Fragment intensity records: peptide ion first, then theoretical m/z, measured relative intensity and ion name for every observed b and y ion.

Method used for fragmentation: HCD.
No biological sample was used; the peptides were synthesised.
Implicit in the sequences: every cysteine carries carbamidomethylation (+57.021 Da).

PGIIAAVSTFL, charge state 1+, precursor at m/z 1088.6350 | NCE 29
```
155.081,0.10 (b2)
268.166,0.47 (b3)
381.250,0.37 (b4)
452.287,0.44 (b5)
523.324,1.00 (b6)
622.392,0.52 (b7)
709.424,0.13 (b8)
810.472,0.07 (b9)
```

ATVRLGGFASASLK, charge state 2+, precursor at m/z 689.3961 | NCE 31
```
147.113,1.00 (y1)
173.092,0.11 (b2)
260.197,0.64 (y2)
347.229,0.54 (y3)
401.732,0.10 (b8 2+)
418.266,0.18 (y4)
428.262,0.20 (b4)
437.251,0.13 (b9 2+)
480.767,0.25 (b10 2+)
505.298,0.22 (y5)
516.285,0.11 (b11 2+)
541.346,0.07 (b5)
553.819,0.03 (y11 2+)
559.801,0.15 (b12 2+)
576.335,0.10 (y6)
598.367,0.05 (b6)
603.354,0.05 (y12 2+)
616.343,0.03 (b13 2+)
653.878,0.05 (y13 2+)
655.389,0.08 (b7)
780.425,0.07 (y8)
802.457,0.30 (b8)
837.446,0.20 (y9)
873.494,0.50 (b9)
950.531,0.17 (y10)
960.526,0.30 (b10)
1031.563,0.50 (b11)
1118.595,0.90 (b12)
1231.679,0.58 (b13)
```

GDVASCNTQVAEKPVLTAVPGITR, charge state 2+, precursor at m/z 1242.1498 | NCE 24
```
175.119,0.08 (y1)
276.167,0.08 (y2)
446.272,0.08 (y4)
543.325,1.00 (y5)
642.393,0.09 (y6)
713.430,0.09 (y7)
814.478,0.15 (y8)
927.562,0.12 (y9)
1032.442,0.16 (b10)
1071.073,0.12 (y20 2+)
1123.683,0.94 (y11)
1156.126,0.55 (y22 2+)
1232.521,0.11 (b12)
1251.778,0.32 (y12)
1360.616,0.17 (b13)
1380.821,0.16 (y13)
1451.858,0.33 (y14)
1550.927,0.09 (y15)
1940.975,0.33 (b19)
```

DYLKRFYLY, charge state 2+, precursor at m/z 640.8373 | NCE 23
```
182.081,0.12 (y1)
279.098,0.27 (b2)
295.165,0.21 (y2)
392.182,0.09 (b3)
445.250,0.03 (y6 2+)
458.229,0.02 (y3)
493.758,0.14 (b7 2+)
501.792,0.25 (y7 2+)
520.277,0.01 (b4)
550.300,1.00 (b8 2+)
583.324,0.72 (y8 2+)
605.297,0.02 (y4)
676.378,0.05 (b5)
761.398,0.13 (y5)
823.446,0.05 (b6)
889.493,0.15 (y6)
986.509,0.13 (b7)
1002.577,0.08 (y7)
1099.594,0.06 (b8)
```

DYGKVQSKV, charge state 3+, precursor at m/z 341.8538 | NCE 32
```
118.086,0.43 (y1)
246.181,0.59 (y2)
279.098,0.04 (b2)
333.213,0.91 (y3)
344.721,0.21 (y6 2+)
373.232,0.61 (y7 2+)
461.272,0.67 (y4)
560.340,1.00 (y5)
745.457,0.07 (y7)
```

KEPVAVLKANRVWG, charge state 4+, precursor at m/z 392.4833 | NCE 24
```
258.145,0.17 (b2)
262.119,0.08 (y2)
263.155,0.04 (b5 2+)
348.210,0.07 (y9 3+)
355.198,0.29 (b3)
371.889,0.05 (y10 3+)
415.735,0.35 (y7 2+)
454.266,0.51 (b4)
472.277,0.93 (y8 2+)
521.811,0.70 (y9 2+)
525.303,0.28 (b5)
557.330,1.00 (y10 2+)
631.331,0.08 (y5)
702.368,0.35 (y6)
830.463,0.17 (y7)
943.547,0.04 (y8)
```

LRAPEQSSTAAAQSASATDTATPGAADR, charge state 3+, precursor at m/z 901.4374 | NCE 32
```
175.119,0.20 (y1)
270.192,0.05 (b2)
290.146,0.03 (y2)
293.651,0.05 (y6 2+)
341.230,0.05 (b3)
361.183,0.09 (y3)
391.711,0.02 (b7 2+)
432.220,0.02 (y4)
485.751,0.03 (b9 2+)
489.242,0.09 (y5)
521.270,0.11 (b10 2+)
556.788,0.21 (b11 2+)
567.325,0.06 (b5)
586.294,1.00 (y6)
592.307,0.14 (b12 2+)
617.289,0.01 (y13 2+)
656.336,0.06 (b13 2+)
687.342,0.41 (y7)
695.383,0.11 (b6)
699.852,0.10 (b14 2+)
735.371,0.04 (b15 2+)
758.379,0.28 (y8)
778.887,0.02 (b16 2+)
782.416,0.07 (b7)
814.405,0.02 (b17 2+)
859.427,0.40 (y9)
864.929,0.02 (b18 2+)
869.448,0.07 (b8)
970.495,0.10 (b9)
972.966,0.02 (b20 2+)
974.454,0.34 (y10)
1041.532,0.19 (b10)
1075.501,0.50 (y11)
1112.569,0.27 (b11)
1146.539,0.22 (y12)
1183.607,0.29 (b12)
1233.571,0.39 (y13)
1304.608,0.11 (y14)
1311.665,0.15 (b13)
1391.640,0.16 (y15)
1398.697,0.06 (b14)
1469.734,0.06 (b15)
1519.698,0.04 (y16)
1556.766,0.03 (b16)
1590.735,0.03 (y17)
1627.803,0.04 (b17)
```

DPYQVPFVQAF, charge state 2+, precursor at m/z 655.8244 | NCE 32
```
166.086,0.80 (y1)
237.123,0.34 (y2)
376.150,0.06 (b3)
504.209,0.49 (b4)
603.277,1.00 (b5)
700.330,0.07 (b6)
708.372,0.07 (y6)
847.398,0.62 (b7)
946.467,0.27 (b8)
1074.526,0.09 (b9)
```

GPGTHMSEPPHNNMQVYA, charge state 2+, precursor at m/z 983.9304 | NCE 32
```
253.118,0.12 (y2)
313.151,0.10 (b4)
450.210,0.23 (b5)
564.748,0.16 (b11 2+)
581.250,0.24 (b6)
621.770,0.21 (b12 2+)
650.293,0.08 (y11 2+)
678.791,0.75 (b13 2+)
744.311,0.56 (b14 2+)
797.325,0.50 (b8)
808.341,1.00 (b15 2+)
857.875,0.45 (b16 2+)
939.406,0.32 (b17 2+)
1073.483,0.07 (y9)
1128.489,0.14 (b11)
1170.536,0.49 (y10)
```

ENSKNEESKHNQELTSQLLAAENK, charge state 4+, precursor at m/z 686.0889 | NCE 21
```
147.113,0.02 (y1)
244.093,0.01 (b2)
261.156,0.09 (y2)
266.640,0.01 (y5 2+)
323.182,0.18 (y6 2+)
331.125,0.01 (b3)
379.724,0.07 (y7 2+)
390.198,0.09 (y3)
443.753,0.05 (y8 2+)
461.235,0.38 (y4)
487.269,0.07 (y9 2+)
518.897,0.03 (b13 3+)
532.273,0.99 (y5)
537.793,0.04 (y10 2+)
556.592,0.07 (b14 3+)
573.263,0.01 (b5)
590.275,0.14 (b15 3+)
592.271,0.01 (b10 2+)
619.285,0.14 (b16 3+)
645.357,0.97 (y6)
661.972,0.71 (b17 3+)
699.666,1.00 (b18 3+)
713.321,0.01 (b12 2+)
737.361,0.46 (b19 3+)
758.441,0.38 (y7)
761.040,0.21 (b20 3+)
761.712,0.20 (y20 3+)
777.843,0.04 (b13 2+)
784.719,0.06 (b21 3+)
827.733,0.04 (b22 3+)
831.348,0.01 (b7)
833.421,0.01 (y22 3+)
834.385,0.10 (b14 2+)
865.748,0.01 (b23 3+)
871.435,0.01 (y23 3+)
884.908,0.12 (b15 2+)
886.499,0.09 (y8)
928.424,0.09 (b16 2+)
973.531,0.08 (y9)
992.454,0.34 (b17 2+)
1048.996,0.26 (b18 2+)
1074.579,0.04 (y10)
1105.538,0.02 (b19 2+)
```

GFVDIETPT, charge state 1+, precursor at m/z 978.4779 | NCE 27
```
205.097,0.25 (b2)
217.118,0.65 (y2)
304.166,0.20 (b3)
318.166,0.47 (y3)
419.193,0.94 (b4)
447.209,0.06 (y4)
532.277,0.59 (b5)
560.293,0.03 (y5)
661.319,0.45 (b6)
762.367,1.00 (b7)
859.420,0.05 (b8)
```

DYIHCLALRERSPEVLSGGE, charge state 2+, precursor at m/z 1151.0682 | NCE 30
```
279.098,0.02 (b2)
349.135,0.02 (y4)
462.219,0.04 (y5)
529.241,0.05 (b4)
689.271,0.03 (b5)
714.364,0.04 (b11 2+)
714.876,0.02 (y13 2+)
757.880,0.04 (b12 2+)
787.383,0.06 (y8)
802.355,0.02 (b6)
806.936,0.02 (y15 2+)
870.928,0.22 (b14 2+)
873.392,0.04 (b7)
874.415,0.03 (y9)
886.952,0.02 (y16 2+)
920.462,0.03 (b15 2+)
955.481,0.05 (y17 2+)
977.004,0.05 (b16 2+)
986.476,0.03 (b8)
1012.023,0.06 (y18 2+)
1020.520,0.03 (b17 2+)
1030.516,0.07 (y10)
1049.031,0.02 (b18 2+)
1077.542,0.07 (b19 2+)
1093.555,1.00 (y19 2+)
1142.578,0.97 (b9)
1159.559,0.03 (y11)
1271.620,0.02 (b10)
```

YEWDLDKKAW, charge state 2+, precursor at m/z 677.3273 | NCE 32
```
205.097,0.58 (y1)
276.134,0.23 (y2)
293.113,1.00 (b2)
404.229,0.41 (y3)
479.193,0.06 (b3)
531.274,0.73 (y8 2+)
532.324,0.42 (y4)
575.282,0.10 (b9 2+)
594.219,0.17 (b4)
595.796,0.27 (y9 2+)
647.351,0.26 (y5)
760.435,0.31 (y6)
822.330,0.05 (b6)
875.462,0.59 (y7)
950.425,0.05 (b7)
1061.542,0.55 (y8)
1078.520,0.13 (b8)
1149.557,0.15 (b9)
```

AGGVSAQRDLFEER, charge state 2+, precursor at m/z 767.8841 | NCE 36
```
129.066,0.08 (b2)
175.119,1.00 (y1)
186.087,0.27 (b3)
285.156,0.08 (b4)
304.162,0.99 (y2)
372.188,0.07 (b5)
433.204,0.08 (y3)
443.225,0.03 (b6)
482.746,0.02 (y7 2+)
580.273,0.13 (y4)
582.294,0.08 (y9 2+)
625.810,0.02 (y10 2+)
675.344,0.03 (y11 2+)
693.357,0.61 (y5)
703.855,0.03 (y12 2+)
727.385,0.10 (b8)
732.365,0.06 (y13 2+)
808.384,0.25 (y6)
842.411,0.55 (b9)
955.496,0.14 (b10)
1102.564,0.14 (b11)
1231.607,0.49 (b12)
1250.612,0.02 (y10)
1360.649,0.18 (b13)
```